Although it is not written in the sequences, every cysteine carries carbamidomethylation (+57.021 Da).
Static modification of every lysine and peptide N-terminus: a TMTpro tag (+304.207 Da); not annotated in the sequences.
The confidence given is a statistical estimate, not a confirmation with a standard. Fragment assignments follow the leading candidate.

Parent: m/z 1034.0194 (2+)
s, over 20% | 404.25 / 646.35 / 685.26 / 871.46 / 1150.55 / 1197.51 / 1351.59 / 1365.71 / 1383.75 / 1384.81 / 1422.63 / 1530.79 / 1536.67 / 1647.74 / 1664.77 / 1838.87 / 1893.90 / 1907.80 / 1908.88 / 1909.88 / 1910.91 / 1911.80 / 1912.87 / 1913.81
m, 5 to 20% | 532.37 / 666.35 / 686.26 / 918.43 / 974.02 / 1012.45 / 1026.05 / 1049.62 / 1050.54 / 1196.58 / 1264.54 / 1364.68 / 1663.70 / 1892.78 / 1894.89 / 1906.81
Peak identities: y5 685.26 | y7 871.46 | y14 1663.70 | b1 404.25 | b2 532.37 | b3 646.35 | b6 918.43 | b7 1049.62 | b8 1196.58 | b14 1892.78 | b10-H2O 1364.68 | b10-NH3 1365.71
Sequence: VQNASNMFSVFFTDR
Certainty: 0.99
Lower-ranked matches: none
Modified residues: only the fixed ones
Calculated mass: 2066.0216 Da
Precursor mass error: +1.3 ppm
Matched intensity: 20%
Bonds covered: 8 of 14
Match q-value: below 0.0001
Taxon: Streptomyces formicae
Precursor neutral mass: 2066.024 Da
Residues whose order the peaks leave open: A4-N6, S9-V10, F11-D14

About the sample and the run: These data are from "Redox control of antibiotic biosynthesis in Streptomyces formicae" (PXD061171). Species: Streptomyces formicae. Conditions of this sample: material: whole-cell biomass; medium: SFM agar; time: 5 days growth. The protein sample was treated with trypsin for digestion. Fragment spectra were generated by CID and measured on Orbitrap Eclipse. Fragment tolerance: 0.5 m/z.